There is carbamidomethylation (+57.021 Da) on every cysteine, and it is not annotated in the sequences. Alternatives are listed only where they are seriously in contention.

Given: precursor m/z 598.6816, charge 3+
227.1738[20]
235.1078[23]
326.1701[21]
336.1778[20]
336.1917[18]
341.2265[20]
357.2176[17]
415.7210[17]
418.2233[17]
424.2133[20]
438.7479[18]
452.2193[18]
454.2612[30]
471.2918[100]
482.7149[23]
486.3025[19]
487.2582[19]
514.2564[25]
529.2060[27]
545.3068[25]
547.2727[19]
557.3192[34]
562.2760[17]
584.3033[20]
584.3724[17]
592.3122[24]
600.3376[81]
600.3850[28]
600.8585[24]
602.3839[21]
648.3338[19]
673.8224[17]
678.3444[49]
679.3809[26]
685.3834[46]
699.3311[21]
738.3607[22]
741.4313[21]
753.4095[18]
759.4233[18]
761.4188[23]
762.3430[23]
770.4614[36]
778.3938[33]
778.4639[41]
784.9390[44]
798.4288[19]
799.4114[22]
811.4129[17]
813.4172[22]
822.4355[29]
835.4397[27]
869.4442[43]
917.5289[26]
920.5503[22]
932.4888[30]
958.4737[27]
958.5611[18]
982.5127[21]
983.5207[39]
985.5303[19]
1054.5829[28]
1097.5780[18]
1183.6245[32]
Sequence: IITAIVEHFWIPNLK [firm]
PTMs: none
Molecular formula: C88H136N20O20
Calculated mass: 1793.0240 Da
Precursor error: -0.6 ppm
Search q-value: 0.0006
Measured neutral mass: 1793.023 Da
Peak identities: 227.1738 -> b2, 357.2176 -> y3-NH3, 454.2612 -> y4-NH3, 471.2918 -> y4, 584.3724 -> y5, 592.3122 -> y9++, 759.4233 -> b13-NH3++, 770.4614 -> y6, 917.5289 -> y7, 1054.5829 -> y8, 1183.6245 -> y9

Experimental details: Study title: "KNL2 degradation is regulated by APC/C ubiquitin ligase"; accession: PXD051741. Sample source (organism): Arabidopsis thaliana. Sample details: extract: IgG bead affinity purification, in-gel tryptic digest. Proteins were cut into peptides with trypsin. The experiment used maXis as its mass spectrometer.